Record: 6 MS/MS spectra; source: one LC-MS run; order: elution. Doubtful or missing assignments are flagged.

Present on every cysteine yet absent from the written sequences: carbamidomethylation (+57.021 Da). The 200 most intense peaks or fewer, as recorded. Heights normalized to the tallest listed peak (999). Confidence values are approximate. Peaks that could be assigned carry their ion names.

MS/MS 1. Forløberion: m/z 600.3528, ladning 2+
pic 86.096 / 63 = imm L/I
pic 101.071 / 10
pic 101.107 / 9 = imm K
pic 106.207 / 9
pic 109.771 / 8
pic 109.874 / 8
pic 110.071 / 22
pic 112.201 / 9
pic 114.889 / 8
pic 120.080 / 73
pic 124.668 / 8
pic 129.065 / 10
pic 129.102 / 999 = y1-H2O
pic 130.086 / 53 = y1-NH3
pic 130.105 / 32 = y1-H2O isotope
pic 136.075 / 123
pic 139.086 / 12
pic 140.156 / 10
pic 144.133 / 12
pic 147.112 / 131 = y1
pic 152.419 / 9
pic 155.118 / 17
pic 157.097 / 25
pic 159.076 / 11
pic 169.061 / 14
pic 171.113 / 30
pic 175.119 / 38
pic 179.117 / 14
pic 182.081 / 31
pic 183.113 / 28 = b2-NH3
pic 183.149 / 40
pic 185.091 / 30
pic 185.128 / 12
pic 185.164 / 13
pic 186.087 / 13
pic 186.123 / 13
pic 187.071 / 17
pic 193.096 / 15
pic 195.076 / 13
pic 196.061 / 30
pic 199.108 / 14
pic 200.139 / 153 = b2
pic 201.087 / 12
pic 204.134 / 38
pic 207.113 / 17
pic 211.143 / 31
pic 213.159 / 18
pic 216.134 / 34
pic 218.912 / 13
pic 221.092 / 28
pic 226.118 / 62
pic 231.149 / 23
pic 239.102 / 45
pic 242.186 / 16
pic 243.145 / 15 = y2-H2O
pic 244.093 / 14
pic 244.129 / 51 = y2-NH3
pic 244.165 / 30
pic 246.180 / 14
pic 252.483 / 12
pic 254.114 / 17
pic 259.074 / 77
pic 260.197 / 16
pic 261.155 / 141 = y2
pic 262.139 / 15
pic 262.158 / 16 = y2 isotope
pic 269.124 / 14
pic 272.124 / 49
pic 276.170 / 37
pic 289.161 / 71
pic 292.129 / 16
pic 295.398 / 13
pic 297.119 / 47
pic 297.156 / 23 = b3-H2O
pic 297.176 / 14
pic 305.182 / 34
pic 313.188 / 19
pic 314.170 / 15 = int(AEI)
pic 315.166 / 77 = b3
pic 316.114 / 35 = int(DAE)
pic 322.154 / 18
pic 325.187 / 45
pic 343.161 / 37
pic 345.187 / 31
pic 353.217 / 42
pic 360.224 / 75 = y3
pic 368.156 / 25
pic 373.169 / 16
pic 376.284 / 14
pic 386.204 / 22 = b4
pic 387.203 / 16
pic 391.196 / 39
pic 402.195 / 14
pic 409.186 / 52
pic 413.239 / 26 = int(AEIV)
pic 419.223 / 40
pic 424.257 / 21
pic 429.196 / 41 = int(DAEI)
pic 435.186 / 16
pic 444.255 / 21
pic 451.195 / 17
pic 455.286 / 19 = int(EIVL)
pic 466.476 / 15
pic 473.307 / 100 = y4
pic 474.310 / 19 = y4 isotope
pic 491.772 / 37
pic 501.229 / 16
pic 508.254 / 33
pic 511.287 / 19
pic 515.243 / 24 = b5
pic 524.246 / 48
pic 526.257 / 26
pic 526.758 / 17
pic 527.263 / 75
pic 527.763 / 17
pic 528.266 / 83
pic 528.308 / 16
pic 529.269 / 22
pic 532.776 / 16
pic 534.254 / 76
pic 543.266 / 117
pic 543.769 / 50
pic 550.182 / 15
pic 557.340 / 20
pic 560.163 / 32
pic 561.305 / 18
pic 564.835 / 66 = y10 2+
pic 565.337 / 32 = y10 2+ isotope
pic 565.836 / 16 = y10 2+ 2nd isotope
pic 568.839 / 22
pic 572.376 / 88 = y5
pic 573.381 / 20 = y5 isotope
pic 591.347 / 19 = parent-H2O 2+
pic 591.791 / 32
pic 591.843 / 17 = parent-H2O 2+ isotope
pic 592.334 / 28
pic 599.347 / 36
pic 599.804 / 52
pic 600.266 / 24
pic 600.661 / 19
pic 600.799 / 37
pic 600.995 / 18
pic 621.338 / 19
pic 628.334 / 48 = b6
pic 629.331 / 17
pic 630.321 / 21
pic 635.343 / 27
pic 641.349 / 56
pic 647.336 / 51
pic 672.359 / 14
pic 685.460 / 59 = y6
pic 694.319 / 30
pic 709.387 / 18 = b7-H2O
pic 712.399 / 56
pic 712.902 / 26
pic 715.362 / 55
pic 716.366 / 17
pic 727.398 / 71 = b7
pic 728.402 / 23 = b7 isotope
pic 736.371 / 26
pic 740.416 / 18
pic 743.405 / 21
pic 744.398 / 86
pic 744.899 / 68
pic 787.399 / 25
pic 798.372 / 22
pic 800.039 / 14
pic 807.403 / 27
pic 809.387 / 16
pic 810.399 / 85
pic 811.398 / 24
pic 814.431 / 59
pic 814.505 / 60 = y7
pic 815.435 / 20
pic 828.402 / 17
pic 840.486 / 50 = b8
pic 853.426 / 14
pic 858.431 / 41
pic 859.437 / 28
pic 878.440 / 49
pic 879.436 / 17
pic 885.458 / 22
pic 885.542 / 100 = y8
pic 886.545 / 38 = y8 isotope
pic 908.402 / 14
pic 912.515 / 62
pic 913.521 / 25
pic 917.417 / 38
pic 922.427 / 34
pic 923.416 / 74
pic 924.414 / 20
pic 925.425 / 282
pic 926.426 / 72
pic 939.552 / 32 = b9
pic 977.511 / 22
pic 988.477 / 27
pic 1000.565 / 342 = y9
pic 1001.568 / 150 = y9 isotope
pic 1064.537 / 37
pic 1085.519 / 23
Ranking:
1. AKDAEIVLVNK [0.99]
Formula: C53H94N14O17
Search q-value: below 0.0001
Observed mass: 1198.691 Da
Probably co-isolated: FKDYLDNTGK (2+), giving 204.13 y2, 276.17 b2, 305.18 y3, 391.20 b3, 419.22 y4, 534.25 y5, 647.34 y6, 810.40 y7, 925.43 y8

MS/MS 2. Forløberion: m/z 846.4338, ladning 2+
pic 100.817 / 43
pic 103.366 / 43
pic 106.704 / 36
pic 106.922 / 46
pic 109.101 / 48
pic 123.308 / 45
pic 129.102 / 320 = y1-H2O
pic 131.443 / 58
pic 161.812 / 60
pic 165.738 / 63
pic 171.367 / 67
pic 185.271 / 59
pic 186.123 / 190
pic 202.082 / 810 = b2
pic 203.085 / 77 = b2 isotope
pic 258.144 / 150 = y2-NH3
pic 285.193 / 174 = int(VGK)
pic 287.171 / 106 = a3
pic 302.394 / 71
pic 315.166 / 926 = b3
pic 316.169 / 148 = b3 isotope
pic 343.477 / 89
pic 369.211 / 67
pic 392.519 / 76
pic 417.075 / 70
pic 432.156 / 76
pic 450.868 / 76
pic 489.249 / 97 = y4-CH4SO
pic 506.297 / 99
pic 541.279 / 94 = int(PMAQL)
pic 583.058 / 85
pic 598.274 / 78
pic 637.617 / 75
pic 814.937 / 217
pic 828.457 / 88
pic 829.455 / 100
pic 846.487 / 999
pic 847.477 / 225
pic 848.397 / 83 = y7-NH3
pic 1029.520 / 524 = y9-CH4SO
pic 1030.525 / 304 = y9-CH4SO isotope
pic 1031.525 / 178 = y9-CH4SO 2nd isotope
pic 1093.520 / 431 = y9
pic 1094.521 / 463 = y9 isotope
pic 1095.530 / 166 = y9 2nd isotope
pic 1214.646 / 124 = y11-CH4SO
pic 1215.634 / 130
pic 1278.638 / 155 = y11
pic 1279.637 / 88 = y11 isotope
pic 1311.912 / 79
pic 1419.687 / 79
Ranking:
1. SNIVGKPMAQLMM(+15.99)QK [0.40]
2. SNIVGKPMAQLM(+15.99)MQK [0.40]
3. SNIVGKPM(+15.99)AQLMMQK [0.10]
The doubt is over which residue is modified.
Observed mass: 1690.853 Da

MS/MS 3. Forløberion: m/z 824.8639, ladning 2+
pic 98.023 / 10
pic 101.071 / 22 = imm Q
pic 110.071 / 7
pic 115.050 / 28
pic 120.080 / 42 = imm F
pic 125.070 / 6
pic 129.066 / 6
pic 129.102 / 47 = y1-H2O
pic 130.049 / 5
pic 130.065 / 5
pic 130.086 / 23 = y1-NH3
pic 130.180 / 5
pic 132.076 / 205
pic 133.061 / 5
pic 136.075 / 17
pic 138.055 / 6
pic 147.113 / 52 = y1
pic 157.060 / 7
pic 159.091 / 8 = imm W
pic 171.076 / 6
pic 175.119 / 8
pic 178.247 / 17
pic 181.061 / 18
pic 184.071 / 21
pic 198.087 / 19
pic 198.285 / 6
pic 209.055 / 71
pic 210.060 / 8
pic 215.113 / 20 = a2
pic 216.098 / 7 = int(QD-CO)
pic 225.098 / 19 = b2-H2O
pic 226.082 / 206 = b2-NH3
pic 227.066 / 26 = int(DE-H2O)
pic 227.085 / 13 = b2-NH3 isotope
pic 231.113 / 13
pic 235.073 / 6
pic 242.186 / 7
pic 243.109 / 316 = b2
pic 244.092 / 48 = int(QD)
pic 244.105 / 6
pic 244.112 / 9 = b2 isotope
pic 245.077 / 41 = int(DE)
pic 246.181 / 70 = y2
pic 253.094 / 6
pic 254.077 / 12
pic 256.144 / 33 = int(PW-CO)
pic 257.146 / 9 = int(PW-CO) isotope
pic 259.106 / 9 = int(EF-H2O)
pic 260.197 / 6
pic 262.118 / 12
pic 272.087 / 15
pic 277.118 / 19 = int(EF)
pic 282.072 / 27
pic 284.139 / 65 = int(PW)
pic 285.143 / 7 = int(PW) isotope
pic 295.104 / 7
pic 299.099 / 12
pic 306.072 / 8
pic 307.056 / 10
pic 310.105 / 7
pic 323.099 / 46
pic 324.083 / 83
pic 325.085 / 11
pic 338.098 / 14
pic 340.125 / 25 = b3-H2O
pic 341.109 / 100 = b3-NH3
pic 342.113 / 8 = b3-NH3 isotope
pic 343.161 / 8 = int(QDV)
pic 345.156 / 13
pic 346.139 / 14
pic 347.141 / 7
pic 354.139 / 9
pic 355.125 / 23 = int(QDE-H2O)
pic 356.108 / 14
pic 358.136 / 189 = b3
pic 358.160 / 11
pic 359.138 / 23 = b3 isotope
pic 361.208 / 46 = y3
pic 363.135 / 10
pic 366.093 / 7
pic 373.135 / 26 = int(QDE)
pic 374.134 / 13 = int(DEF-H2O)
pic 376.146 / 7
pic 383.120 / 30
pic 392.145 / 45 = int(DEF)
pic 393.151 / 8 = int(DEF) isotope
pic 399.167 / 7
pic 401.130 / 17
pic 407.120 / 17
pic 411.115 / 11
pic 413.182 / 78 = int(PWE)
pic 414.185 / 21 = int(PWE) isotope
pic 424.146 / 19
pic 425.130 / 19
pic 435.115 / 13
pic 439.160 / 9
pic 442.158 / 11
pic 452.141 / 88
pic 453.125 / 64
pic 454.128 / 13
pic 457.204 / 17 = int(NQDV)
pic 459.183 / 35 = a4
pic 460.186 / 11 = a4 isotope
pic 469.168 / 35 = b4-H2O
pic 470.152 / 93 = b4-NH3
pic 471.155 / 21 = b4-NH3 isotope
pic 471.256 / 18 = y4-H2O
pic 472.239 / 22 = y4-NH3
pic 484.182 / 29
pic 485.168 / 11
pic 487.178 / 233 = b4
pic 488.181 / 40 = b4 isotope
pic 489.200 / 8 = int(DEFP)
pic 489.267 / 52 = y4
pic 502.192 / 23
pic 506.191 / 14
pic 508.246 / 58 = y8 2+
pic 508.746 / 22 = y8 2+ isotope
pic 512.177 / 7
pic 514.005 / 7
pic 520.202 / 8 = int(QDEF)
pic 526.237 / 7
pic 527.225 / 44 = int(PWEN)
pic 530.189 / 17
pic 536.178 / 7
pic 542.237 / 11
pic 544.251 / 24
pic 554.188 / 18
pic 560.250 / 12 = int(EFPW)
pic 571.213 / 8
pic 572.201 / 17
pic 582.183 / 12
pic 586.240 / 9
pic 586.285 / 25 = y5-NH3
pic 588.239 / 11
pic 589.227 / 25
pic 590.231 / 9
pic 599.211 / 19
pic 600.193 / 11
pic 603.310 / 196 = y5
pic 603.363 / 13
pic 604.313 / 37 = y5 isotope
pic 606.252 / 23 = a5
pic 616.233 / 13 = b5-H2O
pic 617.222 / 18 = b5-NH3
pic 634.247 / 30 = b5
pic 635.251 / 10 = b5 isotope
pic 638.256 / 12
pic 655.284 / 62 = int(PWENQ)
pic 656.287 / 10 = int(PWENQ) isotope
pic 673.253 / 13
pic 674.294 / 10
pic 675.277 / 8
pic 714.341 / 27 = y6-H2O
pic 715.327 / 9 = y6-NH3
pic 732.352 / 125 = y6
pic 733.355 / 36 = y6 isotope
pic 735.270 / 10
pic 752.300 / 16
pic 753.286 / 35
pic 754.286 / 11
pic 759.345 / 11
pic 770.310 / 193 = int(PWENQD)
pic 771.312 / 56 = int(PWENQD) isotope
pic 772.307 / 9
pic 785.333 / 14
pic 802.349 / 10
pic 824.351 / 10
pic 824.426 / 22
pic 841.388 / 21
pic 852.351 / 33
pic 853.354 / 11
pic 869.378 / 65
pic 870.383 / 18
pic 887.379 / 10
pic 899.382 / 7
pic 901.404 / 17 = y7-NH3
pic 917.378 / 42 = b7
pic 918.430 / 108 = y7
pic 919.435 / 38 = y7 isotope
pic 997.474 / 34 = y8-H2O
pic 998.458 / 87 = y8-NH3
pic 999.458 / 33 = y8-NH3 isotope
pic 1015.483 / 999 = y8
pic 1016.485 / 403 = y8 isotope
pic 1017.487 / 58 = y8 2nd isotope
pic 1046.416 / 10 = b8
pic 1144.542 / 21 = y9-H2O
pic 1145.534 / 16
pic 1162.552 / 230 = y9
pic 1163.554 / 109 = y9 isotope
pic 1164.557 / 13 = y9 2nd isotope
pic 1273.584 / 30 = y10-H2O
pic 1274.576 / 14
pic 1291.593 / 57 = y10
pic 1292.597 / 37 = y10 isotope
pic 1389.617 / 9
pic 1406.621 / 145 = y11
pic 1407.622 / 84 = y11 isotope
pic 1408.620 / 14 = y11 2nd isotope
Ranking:
1. NQDEFPWENQDVK [0.99]
Formula: C72H101N19O26
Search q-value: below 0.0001
Observed mass: 1647.713 Da

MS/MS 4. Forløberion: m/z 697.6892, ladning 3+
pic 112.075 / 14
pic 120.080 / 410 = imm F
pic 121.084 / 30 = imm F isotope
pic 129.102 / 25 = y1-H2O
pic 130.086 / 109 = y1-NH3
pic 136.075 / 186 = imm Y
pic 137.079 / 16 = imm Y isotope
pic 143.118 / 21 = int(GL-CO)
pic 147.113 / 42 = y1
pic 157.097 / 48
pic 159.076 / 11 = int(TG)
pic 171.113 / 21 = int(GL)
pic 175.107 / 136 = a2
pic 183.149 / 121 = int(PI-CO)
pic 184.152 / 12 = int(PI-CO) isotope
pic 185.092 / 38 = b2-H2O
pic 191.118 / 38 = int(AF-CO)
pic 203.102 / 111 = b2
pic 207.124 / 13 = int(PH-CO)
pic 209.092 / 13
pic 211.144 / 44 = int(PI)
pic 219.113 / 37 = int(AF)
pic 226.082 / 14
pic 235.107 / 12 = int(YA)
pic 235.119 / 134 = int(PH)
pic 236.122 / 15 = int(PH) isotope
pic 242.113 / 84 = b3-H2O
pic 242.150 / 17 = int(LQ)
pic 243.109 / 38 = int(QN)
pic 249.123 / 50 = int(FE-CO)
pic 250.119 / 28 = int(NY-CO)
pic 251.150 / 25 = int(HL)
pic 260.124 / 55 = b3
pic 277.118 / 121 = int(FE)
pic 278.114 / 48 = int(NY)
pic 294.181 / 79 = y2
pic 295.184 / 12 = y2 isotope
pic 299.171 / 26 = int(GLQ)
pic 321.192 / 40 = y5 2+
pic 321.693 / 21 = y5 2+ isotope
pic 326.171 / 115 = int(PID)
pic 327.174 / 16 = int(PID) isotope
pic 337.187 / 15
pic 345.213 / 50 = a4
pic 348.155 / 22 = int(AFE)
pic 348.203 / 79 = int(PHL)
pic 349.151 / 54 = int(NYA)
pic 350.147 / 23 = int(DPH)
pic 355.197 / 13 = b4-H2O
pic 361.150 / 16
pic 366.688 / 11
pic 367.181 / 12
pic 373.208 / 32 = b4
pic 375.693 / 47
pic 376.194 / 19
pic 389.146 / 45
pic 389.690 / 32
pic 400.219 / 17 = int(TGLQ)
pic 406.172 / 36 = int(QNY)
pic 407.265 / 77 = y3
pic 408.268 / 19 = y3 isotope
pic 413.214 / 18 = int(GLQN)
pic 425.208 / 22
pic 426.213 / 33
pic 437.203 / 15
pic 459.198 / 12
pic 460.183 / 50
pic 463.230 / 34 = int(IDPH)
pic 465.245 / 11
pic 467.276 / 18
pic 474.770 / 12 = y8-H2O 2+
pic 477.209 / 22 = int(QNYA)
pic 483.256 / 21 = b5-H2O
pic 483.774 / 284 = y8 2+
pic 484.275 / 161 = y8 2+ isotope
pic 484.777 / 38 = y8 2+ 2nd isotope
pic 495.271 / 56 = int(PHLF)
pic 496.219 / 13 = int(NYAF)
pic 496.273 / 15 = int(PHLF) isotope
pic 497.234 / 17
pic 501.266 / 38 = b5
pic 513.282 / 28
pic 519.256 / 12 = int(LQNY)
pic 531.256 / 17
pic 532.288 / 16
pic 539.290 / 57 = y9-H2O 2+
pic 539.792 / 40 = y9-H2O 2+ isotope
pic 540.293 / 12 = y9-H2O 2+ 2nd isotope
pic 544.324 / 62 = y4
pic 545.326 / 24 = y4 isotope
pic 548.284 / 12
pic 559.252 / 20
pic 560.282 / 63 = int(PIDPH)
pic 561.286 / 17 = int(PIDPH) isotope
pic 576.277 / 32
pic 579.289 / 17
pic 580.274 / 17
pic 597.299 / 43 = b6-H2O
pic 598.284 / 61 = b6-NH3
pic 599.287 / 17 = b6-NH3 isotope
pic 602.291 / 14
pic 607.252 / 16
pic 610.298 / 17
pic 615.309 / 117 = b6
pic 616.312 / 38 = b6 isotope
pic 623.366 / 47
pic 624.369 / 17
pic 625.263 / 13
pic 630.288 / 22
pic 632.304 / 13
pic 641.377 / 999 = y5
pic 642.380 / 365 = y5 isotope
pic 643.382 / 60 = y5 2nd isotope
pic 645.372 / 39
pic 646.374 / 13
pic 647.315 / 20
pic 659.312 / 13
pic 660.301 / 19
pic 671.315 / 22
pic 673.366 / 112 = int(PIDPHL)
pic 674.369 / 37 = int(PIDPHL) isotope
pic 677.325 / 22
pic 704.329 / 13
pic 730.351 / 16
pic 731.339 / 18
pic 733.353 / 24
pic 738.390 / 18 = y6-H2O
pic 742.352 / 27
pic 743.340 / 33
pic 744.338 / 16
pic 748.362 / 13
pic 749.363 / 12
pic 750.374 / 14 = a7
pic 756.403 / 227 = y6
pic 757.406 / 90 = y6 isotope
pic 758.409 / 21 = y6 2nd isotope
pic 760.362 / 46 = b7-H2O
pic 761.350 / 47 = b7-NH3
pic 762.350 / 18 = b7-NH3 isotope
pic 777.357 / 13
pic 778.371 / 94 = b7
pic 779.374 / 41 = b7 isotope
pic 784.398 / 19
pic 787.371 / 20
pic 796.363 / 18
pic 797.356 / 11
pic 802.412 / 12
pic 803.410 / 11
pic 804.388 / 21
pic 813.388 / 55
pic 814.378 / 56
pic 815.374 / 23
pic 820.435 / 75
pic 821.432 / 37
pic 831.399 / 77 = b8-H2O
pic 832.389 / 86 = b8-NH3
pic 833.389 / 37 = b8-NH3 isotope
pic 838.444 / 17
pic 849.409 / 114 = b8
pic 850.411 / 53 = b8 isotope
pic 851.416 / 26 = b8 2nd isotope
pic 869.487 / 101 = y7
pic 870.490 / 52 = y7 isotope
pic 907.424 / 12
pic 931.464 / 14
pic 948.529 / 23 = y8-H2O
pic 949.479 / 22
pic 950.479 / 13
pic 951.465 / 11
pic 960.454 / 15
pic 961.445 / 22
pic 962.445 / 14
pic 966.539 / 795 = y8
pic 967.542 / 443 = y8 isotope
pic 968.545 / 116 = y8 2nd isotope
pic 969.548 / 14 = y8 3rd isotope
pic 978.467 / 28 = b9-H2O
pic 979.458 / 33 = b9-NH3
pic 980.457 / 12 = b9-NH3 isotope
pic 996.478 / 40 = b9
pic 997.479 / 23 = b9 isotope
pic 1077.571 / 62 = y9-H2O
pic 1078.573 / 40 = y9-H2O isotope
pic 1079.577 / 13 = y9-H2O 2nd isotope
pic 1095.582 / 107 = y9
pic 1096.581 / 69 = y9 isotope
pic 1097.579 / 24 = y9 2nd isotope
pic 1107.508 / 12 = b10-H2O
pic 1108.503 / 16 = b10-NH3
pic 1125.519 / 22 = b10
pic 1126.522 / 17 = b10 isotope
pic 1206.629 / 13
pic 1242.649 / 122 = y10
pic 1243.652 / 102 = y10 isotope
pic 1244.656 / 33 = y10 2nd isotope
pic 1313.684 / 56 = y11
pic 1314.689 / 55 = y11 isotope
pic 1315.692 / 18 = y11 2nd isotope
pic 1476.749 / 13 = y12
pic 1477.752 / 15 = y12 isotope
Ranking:
1. TTGLQNYAFEPIDPHLFK [0.99]
Formula: C98H143N23O28
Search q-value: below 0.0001
Observed mass: 2090.046 Da

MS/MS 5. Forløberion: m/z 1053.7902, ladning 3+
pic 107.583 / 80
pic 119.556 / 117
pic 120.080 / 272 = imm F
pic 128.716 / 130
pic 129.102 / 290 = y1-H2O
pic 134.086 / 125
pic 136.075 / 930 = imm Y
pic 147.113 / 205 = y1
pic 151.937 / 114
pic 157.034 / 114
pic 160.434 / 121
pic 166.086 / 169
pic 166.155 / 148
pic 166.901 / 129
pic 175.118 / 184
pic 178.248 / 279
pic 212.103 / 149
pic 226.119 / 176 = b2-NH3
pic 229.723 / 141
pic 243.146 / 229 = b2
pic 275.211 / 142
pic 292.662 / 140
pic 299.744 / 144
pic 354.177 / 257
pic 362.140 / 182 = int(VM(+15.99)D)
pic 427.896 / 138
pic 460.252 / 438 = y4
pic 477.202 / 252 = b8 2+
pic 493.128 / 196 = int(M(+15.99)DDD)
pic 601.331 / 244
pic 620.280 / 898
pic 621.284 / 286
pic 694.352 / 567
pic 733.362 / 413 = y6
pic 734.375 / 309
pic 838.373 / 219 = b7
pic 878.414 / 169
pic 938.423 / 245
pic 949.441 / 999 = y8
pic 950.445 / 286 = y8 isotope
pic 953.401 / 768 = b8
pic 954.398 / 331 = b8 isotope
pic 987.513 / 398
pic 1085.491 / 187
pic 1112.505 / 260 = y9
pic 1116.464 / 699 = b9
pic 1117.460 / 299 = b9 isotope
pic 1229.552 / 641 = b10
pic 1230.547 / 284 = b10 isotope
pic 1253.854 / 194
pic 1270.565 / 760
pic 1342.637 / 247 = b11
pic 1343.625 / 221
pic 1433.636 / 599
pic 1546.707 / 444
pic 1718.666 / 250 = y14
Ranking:
1. NKDFDAFDYIIVM(+15.99)DDDNYSEICNQAK [0.99]
Formula: C136H199N33O50S2
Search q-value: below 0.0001
Observed mass: 3158.349 Da

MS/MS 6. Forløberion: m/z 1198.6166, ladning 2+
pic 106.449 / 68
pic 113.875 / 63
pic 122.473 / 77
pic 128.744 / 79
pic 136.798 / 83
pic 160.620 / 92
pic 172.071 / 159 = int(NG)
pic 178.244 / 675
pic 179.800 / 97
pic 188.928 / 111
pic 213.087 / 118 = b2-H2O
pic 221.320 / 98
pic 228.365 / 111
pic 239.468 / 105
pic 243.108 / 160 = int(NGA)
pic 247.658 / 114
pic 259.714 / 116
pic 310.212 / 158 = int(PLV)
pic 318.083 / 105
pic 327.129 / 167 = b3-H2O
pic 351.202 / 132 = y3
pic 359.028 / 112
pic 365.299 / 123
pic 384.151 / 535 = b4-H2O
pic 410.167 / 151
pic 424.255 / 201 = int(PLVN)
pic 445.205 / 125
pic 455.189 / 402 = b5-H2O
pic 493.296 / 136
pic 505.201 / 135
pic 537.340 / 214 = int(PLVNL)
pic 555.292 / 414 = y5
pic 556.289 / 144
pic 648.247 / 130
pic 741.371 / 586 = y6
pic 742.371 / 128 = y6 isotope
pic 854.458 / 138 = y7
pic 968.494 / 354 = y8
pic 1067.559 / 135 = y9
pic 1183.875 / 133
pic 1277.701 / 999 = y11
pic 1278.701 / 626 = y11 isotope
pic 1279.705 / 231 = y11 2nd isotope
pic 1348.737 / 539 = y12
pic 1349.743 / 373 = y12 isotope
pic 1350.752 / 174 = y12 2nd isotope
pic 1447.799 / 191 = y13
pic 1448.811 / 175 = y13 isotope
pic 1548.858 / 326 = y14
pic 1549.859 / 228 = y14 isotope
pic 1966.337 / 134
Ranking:
1. ETNGAFDITVAPLVNLWGFGFK [0.90]
Formula: C114H166N26O31
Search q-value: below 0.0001
Observed mass: 2395.219 Da

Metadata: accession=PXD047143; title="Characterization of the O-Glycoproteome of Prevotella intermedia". The sample was prepared from Prevotella intermedia ATCC 25611 = DSM 20706. Conditions of this sample: strain: ATCC 25611. Protein digestion was performed with trypsin. The data come from Orbitrap Fusion Lumos.